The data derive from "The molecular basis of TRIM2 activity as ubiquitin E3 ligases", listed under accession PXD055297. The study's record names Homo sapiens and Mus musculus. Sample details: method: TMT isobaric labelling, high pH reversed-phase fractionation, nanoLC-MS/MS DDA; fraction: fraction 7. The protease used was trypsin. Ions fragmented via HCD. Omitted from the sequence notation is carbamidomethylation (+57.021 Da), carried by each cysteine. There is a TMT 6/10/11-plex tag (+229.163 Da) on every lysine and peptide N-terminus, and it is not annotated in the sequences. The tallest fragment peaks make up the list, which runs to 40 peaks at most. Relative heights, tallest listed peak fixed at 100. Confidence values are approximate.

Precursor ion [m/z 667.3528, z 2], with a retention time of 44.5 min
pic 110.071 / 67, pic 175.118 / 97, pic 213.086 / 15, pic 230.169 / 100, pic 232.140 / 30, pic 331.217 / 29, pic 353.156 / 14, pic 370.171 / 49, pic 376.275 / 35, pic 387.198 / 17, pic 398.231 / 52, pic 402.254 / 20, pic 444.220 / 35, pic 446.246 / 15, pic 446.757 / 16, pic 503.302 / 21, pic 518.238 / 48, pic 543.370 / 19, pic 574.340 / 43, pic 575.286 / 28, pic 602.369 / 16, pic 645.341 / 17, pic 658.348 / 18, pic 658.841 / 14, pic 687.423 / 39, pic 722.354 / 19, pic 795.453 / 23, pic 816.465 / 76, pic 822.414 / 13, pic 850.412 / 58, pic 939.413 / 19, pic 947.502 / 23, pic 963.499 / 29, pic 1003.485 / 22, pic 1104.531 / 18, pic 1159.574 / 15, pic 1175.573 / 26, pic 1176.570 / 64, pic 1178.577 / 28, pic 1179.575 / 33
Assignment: TATALEMPDR (0.99)
Mods: only the fixed ones
Calculated mass: 1332.6910 Da
Precursor mass error: +0.0 ppm
Bonds covered: 8 of 9
Source protein: SH2B adapter protein 1 (Sh2b1, Q91ZM2)
Position in protein: 331-340
Protein's organism: Mus musculus
Order not shown by the fragments: P8-D9
Peak labels:
| m/z | ion |
|---|---|
| 175.118 | y1 +R |
| 387.198 | y3 +PD |
| 518.238 | y4 +M |
| 1003.485 | y9 |
| 331.217 | b1 +T |
| 402.254 | b2 +A |
| 503.302 | b3 +T |
| 574.340 | b4 +A |
| 687.423 | b5 +L |
| 816.465 | b6 +E |
| 947.502 | b7 +M |
| 1159.574 | b9 +PD |
| 370.171 | y3-17 |
| 658.348 | precursor-18(2+) |
| 658.841 | precursor-17(2+) |
| 213.086 | internal PD |
| 230.169 | whole tag |